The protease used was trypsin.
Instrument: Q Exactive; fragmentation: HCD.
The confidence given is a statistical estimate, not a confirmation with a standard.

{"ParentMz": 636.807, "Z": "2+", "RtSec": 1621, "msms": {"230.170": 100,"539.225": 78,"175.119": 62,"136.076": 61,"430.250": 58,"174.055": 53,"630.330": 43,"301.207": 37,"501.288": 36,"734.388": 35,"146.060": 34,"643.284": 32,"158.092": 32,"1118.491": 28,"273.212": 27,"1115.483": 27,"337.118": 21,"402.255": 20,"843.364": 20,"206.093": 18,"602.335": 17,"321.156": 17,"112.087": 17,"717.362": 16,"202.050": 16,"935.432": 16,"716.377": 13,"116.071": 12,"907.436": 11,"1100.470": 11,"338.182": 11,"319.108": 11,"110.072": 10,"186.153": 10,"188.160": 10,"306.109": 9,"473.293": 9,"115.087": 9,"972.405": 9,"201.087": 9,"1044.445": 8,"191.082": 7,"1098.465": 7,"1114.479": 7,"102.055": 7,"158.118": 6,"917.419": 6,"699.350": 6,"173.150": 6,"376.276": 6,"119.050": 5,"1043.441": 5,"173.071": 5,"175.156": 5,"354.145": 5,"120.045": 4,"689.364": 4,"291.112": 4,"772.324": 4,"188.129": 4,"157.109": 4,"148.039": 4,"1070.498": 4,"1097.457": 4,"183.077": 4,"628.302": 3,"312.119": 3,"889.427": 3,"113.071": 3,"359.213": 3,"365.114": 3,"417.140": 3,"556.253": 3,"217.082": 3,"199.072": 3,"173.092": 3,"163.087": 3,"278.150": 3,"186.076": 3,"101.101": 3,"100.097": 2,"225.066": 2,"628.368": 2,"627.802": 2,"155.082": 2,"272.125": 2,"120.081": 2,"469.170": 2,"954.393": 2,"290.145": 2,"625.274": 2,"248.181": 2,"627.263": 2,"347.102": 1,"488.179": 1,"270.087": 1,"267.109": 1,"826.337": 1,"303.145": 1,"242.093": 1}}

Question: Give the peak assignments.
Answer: {"y1 +R": 175.119, "y2 +Y": 338.182, "y3 +W(+31.99)": 556.253, "y4 +S": 643.284, "y5 +E": 772.324, "y6 +A": 843.364, "y7 +E": 972.405, "b1 +(+229.16)-A": 301.207, "b2 +E": 430.250, "b3 +A": 501.288, "b4 +E": 630.330, "b5 +S": 717.362, "b6 +W(+31.99)": 935.432, "y1-H2O": 157.109, "y1-NH3": 158.092, "y2-NH3": 321.156, "y3-NH3": 539.225, "y4-H2O": 625.274, "y6-NH3": 826.337, "y7-H2O": 954.393, "b5-H2O": 699.350, "b6-H2O": 917.419, "a1": 273.212, "a2": 402.255, "a3": 473.293, "a4": 602.335, "a5": 689.364, "a6": 907.436, "p-H2O²⁺": 627.802, "int(EA-CO)": 173.092, "int(EA-H2O)": 183.077, "int(ES-H2O)": 199.072, "int(EA)": 201.087, "int(ES)": 217.082, "int(SW(+31.99))": 306.109, "int(SW(+31.99)Y)": 469.170, "Imm-E": 102.055, "Imm-R-NH3": 112.087, "Imm-Y": 136.076, "tag ion": 230.170, "p-H2O²⁺ isotope": 628.302}

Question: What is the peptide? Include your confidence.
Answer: (+229.16)-AEAESW(+31.99)YR, 90%

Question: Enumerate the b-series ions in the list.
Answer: b1, b2, b3, b4, b5 and b6.

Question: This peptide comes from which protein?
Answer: Keratin, type II cuticular Hb1 (Krt81, Q9ERE2), residues 291 to 298; it is shared, with other genes numbering 4.

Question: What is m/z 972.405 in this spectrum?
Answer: Peak m/z 972.405 -> y7: the last 7 residues (EAESWYR), charge 1+.